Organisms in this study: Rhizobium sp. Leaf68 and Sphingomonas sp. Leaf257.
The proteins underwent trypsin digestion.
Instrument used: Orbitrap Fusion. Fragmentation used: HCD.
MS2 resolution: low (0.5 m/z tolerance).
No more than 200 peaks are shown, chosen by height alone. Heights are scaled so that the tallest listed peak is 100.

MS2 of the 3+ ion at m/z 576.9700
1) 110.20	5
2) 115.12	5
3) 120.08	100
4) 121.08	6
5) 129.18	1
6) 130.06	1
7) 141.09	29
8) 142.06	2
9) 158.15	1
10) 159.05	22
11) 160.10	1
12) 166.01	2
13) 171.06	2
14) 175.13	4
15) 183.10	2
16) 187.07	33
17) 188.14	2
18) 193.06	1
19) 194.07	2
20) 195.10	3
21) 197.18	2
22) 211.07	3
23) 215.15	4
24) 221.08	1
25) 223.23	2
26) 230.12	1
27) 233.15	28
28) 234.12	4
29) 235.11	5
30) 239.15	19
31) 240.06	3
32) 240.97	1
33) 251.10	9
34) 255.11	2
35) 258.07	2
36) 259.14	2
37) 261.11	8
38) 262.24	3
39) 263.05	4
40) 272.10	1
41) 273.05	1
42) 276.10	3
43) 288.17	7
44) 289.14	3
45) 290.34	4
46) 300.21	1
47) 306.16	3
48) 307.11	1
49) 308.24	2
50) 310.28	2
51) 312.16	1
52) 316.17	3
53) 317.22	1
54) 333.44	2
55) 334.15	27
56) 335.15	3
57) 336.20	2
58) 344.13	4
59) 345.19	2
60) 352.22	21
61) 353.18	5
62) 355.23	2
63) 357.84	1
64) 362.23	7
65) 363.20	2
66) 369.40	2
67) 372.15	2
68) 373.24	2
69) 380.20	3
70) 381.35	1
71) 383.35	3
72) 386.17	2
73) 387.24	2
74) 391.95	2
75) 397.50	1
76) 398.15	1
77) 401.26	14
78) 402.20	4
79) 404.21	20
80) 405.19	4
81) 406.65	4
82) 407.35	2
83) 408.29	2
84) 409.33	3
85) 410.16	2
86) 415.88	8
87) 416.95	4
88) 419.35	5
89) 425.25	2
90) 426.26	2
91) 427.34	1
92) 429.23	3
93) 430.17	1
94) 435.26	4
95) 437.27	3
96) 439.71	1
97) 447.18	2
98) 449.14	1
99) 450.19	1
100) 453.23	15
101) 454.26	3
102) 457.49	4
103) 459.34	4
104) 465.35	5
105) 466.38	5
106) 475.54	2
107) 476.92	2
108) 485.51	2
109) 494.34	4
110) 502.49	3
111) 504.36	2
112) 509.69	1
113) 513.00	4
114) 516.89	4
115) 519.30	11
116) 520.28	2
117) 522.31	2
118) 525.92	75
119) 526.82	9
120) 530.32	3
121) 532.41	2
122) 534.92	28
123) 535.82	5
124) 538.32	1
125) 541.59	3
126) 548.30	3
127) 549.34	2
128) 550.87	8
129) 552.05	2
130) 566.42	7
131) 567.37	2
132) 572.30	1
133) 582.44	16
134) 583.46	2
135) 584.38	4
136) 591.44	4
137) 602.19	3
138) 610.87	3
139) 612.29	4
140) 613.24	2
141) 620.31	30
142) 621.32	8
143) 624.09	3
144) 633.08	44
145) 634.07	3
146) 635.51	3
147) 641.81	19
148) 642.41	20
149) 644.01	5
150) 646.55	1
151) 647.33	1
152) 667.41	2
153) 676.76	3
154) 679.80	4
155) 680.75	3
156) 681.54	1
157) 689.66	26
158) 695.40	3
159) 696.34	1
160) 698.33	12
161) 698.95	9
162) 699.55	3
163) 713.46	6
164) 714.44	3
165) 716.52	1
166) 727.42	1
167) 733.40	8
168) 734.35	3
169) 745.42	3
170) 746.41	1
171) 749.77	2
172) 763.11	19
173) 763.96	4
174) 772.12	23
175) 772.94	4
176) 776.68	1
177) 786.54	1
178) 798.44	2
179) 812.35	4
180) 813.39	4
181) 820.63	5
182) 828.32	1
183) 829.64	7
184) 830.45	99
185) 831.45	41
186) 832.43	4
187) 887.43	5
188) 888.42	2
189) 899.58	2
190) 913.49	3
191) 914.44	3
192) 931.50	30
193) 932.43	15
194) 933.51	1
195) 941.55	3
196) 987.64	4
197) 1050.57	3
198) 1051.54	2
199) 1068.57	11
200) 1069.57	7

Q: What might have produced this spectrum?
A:
* ADFITLHTPLTDQTR (prob. 99%)

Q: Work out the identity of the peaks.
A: y1 (175.13), y2 (276.10), y3 (404.21), y4 (519.30), y5 (620.31), y6 (733.40), y7 (830.45), y8 (931.50), y9 (1068.57), y9^2 (534.92), y11^2 (641.81), y12^2 (698.33), y13^2 (772.12), b2 (187.07), b3 (334.15), b4 (447.18), b5 (548.30), b7 (798.44), y9-18^2 (525.92), y10-18^2 (582.44), y11-18^2 (633.08), y13-18^2 (763.11), b3-18 (316.17), b4-18 (429.23), b5-18 (530.32), a2 (159.05), a3 (306.16), Imm-F (120.08), y3 M+1 (405.19), y5 M+1 (621.32), y6 M+1 (734.35), y7 M+1 (831.45), y8 M+1 (932.43), y9 M+1 (1069.57)

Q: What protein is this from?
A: D-3-phosphoglycerate dehydrogenase (HKX05_09050, A0A7Y7UPE4, Sphingomonas sanguinis), residues 195 to 209; the same sequence is also encoded elsewhere (other genes: 6).

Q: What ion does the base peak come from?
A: m/z 120.08 is labelled Imm-F, which refers to the immonium ion of phenylalanine.